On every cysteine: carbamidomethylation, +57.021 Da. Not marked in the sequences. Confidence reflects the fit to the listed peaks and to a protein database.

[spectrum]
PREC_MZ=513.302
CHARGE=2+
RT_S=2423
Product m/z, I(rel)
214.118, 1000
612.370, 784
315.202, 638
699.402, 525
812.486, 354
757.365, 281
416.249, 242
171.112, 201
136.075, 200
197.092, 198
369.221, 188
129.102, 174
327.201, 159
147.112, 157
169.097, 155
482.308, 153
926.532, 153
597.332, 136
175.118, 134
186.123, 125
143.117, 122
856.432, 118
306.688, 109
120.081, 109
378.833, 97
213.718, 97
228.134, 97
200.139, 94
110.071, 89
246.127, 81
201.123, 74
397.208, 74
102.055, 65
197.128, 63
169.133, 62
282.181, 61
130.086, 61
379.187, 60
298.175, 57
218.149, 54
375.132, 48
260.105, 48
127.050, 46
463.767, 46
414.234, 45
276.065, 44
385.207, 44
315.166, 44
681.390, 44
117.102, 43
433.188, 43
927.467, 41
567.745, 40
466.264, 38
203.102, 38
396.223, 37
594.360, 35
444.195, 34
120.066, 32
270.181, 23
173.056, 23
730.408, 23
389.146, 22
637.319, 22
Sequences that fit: {"VNLSPVTPAK": "99%"}
PTMs: none
Explained intensity: 68%
From protein: Capping protein-inhibiting regulator of actin dynamics (Cracd, Q5PR69)
Measured neutral mass: 1024.589 Da
Order not shown by the fragments: P5-V6
Peak identities: 129.102 = y_1-H2O; 130.086 = y_1-NH3; 147.112 = y_1; 169.097 = int PA; 169.133 = int PV-CO; 186.123 = a_2; 197.092 = b_2-NH3; 197.128 = int PV; 200.139 = y_2-H2O; 201.123 = y_2-NH3; 214.118 = b_2; 218.149 = y_2; 228.134 = int NL; 298.175 = y_3-NH3; 306.688 = y_6(2+); 315.166 = int NLS; 315.202 = y_3; 327.201 = b_3; 385.207 = int SPVT; 396.223 = b_4-H2O; 397.208 = b_4-NH3; 414.234 = b_4; 416.249 = y_4; 463.767 = y_9(2+); 466.264 = int PVTPA; 594.360 = y_6-H2O; 612.370 = y_6; 681.390 = y_7-H2O; 699.402 = y_7; 812.486 = y_8; 926.532 = y_9

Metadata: In terms of species, the sample is from Mus musculus. Experimental condition: material: brain lysate; extract: RNA pulldown eluate (biotin elution). The peptides come from proteins digested with trypsin. The peptides were measured on Q Exactive HF.